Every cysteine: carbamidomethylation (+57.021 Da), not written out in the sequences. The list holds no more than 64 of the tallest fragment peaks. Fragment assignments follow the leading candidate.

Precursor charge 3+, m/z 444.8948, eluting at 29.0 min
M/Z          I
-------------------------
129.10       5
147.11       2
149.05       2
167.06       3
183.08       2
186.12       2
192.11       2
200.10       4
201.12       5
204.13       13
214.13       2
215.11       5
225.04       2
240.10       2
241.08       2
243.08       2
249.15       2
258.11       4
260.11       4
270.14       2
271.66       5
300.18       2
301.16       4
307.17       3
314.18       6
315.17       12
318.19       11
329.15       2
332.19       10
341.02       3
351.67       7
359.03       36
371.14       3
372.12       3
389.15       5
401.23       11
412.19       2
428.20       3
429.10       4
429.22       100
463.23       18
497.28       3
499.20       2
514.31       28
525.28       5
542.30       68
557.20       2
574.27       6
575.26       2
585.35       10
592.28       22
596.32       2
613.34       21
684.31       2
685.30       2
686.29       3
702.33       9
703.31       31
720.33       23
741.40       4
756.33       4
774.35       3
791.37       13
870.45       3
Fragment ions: [(129.10, "y1-H2O"), (147.11, "y1"), (186.12, "y2-H2O"), (200.10, "int(AQ)"), (204.13, "y2"), (214.13, "b2"), (215.11, "b4 2+"), (240.10, "int(QE-H2O)"), (258.11, "int(QE)"), (260.11, "int(MQ)"), (271.66, "b5 2+"), (301.16, "b3"), (307.17, "b6 2+"), (314.18, "y3-H2O"), (315.17, "y3-NH3"), (329.15, "int(AQE)"), (332.19, "y3"), (351.67, "y6-H2O 2+"), (371.14, "int(QEM-H2O)"), (389.15, "int(QEM)"), (401.23, "a4"), (412.19, "b4-NH3"), (429.22, "b4"), (463.23, "y4"), (514.31, "a5"), (525.28, "b5-NH3"), (542.30, "b5"), (574.27, "y5-H2O"), (585.35, "a6"), (592.28, "y5"), (596.32, "b6-NH3"), (613.34, "b6"), (702.33, "y6-H2O"), (703.31, "y6-NH3"), (720.33, "y6"), (741.40, "b7"), (774.35, "y7-NH3"), (791.37, "y7"), (870.45, "b8")]
Best hit: RGSQLAQEMQGK (almost certain)
Modified residues: none
Chemical formula: C53H93N19O19S
Calculated monoisotopic mass: 1331.6616 Da
Error: +0.7 ppm
Cleavages seen: 10 of 11
Taxon: Homo sapiens
Order taken from the database: R1-G2

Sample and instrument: The sample analysed here came from Homo sapiens. Acquired with HCD fragmentation.